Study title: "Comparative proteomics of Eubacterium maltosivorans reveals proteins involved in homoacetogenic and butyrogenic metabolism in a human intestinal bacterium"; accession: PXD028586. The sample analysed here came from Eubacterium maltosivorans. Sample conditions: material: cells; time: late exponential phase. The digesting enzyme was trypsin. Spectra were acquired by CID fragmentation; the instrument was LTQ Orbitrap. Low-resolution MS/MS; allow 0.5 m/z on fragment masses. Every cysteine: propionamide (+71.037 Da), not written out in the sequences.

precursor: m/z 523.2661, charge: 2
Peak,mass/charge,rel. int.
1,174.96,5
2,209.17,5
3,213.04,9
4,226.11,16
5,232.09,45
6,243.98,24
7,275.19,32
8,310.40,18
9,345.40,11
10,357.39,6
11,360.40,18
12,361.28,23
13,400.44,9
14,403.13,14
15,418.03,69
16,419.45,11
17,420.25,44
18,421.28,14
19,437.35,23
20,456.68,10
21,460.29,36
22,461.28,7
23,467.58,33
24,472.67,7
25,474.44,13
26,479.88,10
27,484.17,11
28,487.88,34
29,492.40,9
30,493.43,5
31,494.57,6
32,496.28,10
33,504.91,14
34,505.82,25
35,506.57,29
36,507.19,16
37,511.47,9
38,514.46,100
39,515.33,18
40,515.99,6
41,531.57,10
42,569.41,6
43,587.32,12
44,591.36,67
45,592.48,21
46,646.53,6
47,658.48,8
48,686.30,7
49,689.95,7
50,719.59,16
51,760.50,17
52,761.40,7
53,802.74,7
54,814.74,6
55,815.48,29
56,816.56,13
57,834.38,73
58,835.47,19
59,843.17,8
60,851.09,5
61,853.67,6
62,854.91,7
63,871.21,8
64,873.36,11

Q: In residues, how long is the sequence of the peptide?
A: Residues: 10.

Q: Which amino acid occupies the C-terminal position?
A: R = arginine.

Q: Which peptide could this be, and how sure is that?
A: {"ATINDGEAVR": 0.99}

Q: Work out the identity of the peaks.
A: 174.96 [y(1)], 345.40 [y(3)], 400.44 [b(4)], 437.35 [y(8)^2], 474.44 [y(4)], 487.88 [y(9)^2], 514.46 [p-H2O^2], 760.50 [y(7)], 761.40 [y(7) M+1], 873.36 [y(8)]

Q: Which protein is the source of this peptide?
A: BIG2 domain-containing protein (CPZ25_008880, A0A4P9C7E5), residues 372 to 381.

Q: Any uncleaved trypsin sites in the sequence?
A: No site was missed.

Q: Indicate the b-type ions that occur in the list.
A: b4.